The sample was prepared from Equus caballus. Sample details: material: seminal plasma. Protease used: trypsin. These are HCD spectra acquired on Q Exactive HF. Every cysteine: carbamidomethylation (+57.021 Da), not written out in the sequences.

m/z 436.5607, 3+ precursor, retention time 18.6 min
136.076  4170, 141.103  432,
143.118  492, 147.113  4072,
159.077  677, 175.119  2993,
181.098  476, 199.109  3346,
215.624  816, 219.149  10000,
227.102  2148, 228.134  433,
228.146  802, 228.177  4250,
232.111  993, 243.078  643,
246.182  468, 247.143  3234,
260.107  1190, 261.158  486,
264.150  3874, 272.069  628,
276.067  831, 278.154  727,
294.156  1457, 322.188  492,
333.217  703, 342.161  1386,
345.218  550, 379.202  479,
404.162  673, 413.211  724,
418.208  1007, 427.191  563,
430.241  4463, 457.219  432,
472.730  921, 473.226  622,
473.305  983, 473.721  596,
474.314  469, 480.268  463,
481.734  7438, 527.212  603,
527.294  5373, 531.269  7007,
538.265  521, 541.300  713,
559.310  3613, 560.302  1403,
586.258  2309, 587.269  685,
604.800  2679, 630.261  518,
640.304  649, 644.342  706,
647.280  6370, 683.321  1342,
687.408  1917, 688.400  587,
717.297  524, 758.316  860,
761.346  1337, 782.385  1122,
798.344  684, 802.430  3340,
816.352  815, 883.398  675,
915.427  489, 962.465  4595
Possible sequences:
- VFVCDKPESVK (confident)
PTMs: only the fixed ones
Chemical formula: C58H94N14O18S
Theoretical neutral mass: 1306.6591 Da
Precursor mass error: +0.9 ppm
Explained intensity: 49%
Bonds covered: 9 of 10
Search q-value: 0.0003
Organism: Equus caballus
Matched peaks: [(147.113, "y1"), (199.109, "int(PE-CO)"), (219.149, "a2"), (227.102, "int(PE)"), (232.111, "int(VC-CO)"), (246.182, "y2"), (247.143, "b2"), (260.107, "int(VC)"), (276.067, "int(CD)"), (333.217, "y3"), (404.162, "int(CDK)"), (472.730, "y8-H2O++"), (473.226, "y8-NH3++"), (481.734, "y8++"), (531.269, "y9++"), (541.300, "y5-H2O"), (559.310, "y5"), (604.800, "y10++"), (687.408, "y6"), (802.430, "y7"), (962.465, "y8")]
Another precursor seems to contribute: GVHYEPVPPASR [z=3] - y1 175.119, b3 294.156, y4 430.241, b4 457.219, y5 527.294, b7 782.385